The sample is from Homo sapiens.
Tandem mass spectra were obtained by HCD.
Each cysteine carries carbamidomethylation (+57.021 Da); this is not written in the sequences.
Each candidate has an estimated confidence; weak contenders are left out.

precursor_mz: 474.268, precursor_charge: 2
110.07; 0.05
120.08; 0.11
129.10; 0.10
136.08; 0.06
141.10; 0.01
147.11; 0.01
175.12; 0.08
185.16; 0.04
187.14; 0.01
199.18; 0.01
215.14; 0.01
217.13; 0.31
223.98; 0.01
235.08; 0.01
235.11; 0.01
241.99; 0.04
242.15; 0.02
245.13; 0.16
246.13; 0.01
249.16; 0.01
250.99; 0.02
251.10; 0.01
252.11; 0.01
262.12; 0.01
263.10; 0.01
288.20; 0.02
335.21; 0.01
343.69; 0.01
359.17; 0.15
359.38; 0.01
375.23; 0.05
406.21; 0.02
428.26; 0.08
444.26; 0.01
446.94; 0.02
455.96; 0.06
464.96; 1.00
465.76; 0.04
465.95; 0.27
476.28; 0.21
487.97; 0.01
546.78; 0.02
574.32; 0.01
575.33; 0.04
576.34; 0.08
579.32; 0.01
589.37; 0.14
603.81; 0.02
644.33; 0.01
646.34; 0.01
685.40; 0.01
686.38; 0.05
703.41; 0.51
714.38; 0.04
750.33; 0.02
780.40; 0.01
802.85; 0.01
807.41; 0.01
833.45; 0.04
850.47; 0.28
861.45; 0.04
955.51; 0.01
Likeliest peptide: PFNITISR 95%
Modifications: none
Elemental formula: C43H70N12O12
Monoisotopic mass: 946.5236 Da
Share of listed intensity explained: 47%
Bonds covered: 6 of 7
Measured neutral mass: 946.521 Da
Fragment matches: y6 at 703.41, a2 at 217.13, y7 at 850.47, y4 at 476.28, b2 at 245.13, b3 at 359.17, y5 at 589.37, imm(F) at 120.08, y1 at 175.12, y3 at 375.23, y7-NH3 at 833.45, precursor-NH3^2 at 465.76, y6-H2O at 685.40, int IT-CO at 187.14, int IT at 215.14, int FN at 262.12, y6-NH3^2 at 343.69